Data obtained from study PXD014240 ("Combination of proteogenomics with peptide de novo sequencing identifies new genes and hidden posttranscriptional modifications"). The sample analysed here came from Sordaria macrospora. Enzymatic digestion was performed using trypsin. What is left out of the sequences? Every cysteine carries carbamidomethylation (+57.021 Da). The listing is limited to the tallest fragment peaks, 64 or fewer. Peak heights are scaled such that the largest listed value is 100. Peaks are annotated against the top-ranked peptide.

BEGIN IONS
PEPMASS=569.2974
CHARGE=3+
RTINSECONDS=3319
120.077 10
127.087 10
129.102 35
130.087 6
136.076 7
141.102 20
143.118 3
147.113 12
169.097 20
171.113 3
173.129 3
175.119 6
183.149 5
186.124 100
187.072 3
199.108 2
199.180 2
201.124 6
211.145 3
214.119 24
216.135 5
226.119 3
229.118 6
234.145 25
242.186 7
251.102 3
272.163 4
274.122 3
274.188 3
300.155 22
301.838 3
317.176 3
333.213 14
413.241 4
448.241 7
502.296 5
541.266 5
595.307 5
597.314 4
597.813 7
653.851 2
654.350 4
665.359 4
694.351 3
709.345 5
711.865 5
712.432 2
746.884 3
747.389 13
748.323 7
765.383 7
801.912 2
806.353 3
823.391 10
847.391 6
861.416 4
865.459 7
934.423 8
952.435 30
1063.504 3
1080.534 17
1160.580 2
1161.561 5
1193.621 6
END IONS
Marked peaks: [(147.113, "y1 +K"), (234.145, "y2 +S"), (333.213, "y3 +V"), (448.241, "y4 +D"), (595.307, "y5 +F"), (709.345, "y6 +N"), (823.391, "y7 +N"), (952.435, "y8 +E"), (1080.534, "y9 +K"), (1193.621, "y10 +L"), (597.314, "y10++"), (653.851, "y11++ +I"), (746.884, "y13++ +AD"), (214.119, "b2 +NV"), (129.102, "y1-H2O"), (130.087, "y1-NH3"), (216.135, "y2-H2O"), (934.423, "y8-H2O"), (1063.504, "y9-NH3"), (186.124, "a2"), (143.118, "internal-VA-CO"), (171.113, "internal-VA"), (187.072, "internal-AD"), (201.124, "internal-DI-CO"), (229.118, "internal-DI"), (242.186, "internal-LK"), (300.155, "internal-ADI"), (413.241, "internal-ADIL")]
Leading candidate: NVADILKENNFDVSK (0.99)
Monoisotopic mass: 1704.8683 Da
Mass error: +1.2 ppm
Cleavages seen: 12 of 14
Taxon: Sordaria macrospora
Measured neutral mass: 1704.870 Da
Residues the ladder does not order: N1-V2, A3-D4